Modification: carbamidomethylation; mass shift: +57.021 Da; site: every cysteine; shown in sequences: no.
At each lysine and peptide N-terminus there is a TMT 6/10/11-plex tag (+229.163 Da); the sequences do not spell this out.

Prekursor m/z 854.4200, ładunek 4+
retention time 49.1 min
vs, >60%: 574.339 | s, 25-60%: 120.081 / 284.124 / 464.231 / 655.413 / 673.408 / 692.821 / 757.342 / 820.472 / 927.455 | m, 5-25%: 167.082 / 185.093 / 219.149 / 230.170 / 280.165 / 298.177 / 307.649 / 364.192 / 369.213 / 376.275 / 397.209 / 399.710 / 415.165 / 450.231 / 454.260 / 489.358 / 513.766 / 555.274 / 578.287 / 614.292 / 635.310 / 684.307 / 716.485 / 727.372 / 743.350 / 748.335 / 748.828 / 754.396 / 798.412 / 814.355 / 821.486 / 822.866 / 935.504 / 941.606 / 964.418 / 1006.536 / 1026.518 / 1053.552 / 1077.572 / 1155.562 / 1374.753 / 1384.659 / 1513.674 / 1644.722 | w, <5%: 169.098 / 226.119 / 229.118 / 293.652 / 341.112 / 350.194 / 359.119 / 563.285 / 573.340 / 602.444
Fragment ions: 376.275 y1 +K; 574.339 y3 +E(-18.01)S; 673.408 y4 +V; 820.472 y5 +F; 935.504 y6 +D; 1006.536 y7 +A; 1077.572 y8 +A; 1374.753 y11 +PSL; 454.260 b2 +SH; 614.292 b3 +C; 307.649 b3 2+; 727.372 b4 +I; 364.192 b4 2+; 798.412 b5 +A; 399.710 b5 2+; 927.455 b6 +E; 464.231 b6 2+; 1026.518 b7 +V; 513.766 b7 2+; 1155.562 b8 +E; 578.287 b8 2+; 635.310 b9 2+ +N; 692.821 b10 2+ +D; 1513.674 b11 +E; 757.342 b11 2+; 1644.722 b12 +M; 822.866 b12 2+; 964.418 b15 2+ +PAD; 684.307 b10-NH3 2+; 748.335 b11-H2O 2+; 748.828 b11-NH3 2+; 814.355 b12-NH3 2+; 167.082 internal-PS-H2O; 169.098 internal-PA; 185.093 internal-PS; 229.118 internal-EV; 280.165 internal-LPS-H2O; 284.124 internal-PAD; 298.177 internal-LPS; 341.112 internal-END-H2O; 359.119 internal-END; 369.213 internal-PSLA; 397.209 internal-PADL; 415.165 internal-MPAD; 555.274 internal-PSLAAD; 120.081 imm(F); 230.170 tag ion
Matches:
- SHCIAEVENDEMPADLPSLAADFVE(-18.01)SK (45%)
- SHCIAEVENDEMPADLPSLAADFVES(-18.01)K (45%)
Protein's organism: Homo sapiens

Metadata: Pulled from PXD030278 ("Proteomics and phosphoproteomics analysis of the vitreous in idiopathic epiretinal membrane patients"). Organism: Homo sapiens. Conditions of this sample: material: vitreous humor. Digestion of the proteins employed trypsin. Fragmentation: HCD; instrument: Orbitrap Exploris 480.